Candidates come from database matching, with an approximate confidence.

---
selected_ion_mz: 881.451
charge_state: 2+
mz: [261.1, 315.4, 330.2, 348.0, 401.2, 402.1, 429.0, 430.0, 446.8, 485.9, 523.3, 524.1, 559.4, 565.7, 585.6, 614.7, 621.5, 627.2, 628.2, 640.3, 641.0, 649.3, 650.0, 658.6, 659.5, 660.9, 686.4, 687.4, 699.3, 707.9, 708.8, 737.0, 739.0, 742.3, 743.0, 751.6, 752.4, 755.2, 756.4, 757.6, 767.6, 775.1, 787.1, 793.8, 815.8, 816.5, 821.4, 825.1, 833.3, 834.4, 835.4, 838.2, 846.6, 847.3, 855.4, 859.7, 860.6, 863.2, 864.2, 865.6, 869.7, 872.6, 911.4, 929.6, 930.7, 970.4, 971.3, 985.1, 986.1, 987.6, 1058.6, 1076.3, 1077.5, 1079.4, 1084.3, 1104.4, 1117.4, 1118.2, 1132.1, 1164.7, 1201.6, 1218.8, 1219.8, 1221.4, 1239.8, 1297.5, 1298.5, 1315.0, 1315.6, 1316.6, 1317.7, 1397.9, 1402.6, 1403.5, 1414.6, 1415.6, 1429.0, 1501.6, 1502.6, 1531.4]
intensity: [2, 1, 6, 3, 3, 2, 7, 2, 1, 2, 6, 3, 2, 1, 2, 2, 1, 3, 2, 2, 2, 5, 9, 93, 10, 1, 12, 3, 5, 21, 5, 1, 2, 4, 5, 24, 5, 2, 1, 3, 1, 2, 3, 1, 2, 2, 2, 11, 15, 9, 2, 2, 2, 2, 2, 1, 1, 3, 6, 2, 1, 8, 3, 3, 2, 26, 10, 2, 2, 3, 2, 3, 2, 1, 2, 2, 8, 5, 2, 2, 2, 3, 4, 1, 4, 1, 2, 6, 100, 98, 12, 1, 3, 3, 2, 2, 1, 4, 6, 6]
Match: IFSVPTFHFYYQGR, 0.99
Elemental formula: C87H116N20O20 | Monoisotopic mass: 1760.8675 Da | Intensity explained: 71% | Bond coverage: 10 of 13 | Protein: Thioredoxin O, mitochondrial (Os06g0665900, Q655X0) | Protein's organism: Oryza sativa | Observed mass: 1760.887 Da
Peak identities: 330.2 [b3-H2O]; 348.0 [b3]; 485.9 [y7^2]; 523.3 [y4]; 559.4 [y8^2]; 627.2 [b6-H2O]; 628.2 [b6-H2O+i]; 658.6 [y10^2]; 686.4 [y5]; 687.4 [y5+i]; 707.9 [y11^2]; 742.3 [y12-H2O^2]; 751.6 [y12^2]; 825.1 [y13^2]; 833.3 [y6]; 834.4 [y6+i]; 872.6 [parent-H2O^2]; 911.4 [b8-H2O]; 929.6 [b8]; 930.7 [b8+i]; 970.4 [y7]; 971.3 [y7+i]; 1117.4 [y8]; 1298.5 [y10-NH3]; 1315.6 [y10]; 1316.6 [y10+i]; 1402.6 [b11]; 1414.6 [y11]; 1415.6 [y11+i]; 1501.6 [y12]

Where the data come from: This one is from Oryza sativa. Recorded for this sample: material: undifferentiated cultured cells; extract: tryptic digest; fraction: IEF fraction 5. Proteins were cut into peptides with trypsin. The peptides were measured on LTQ Orbitrap. Fragment tolerance: 0.5 m/z.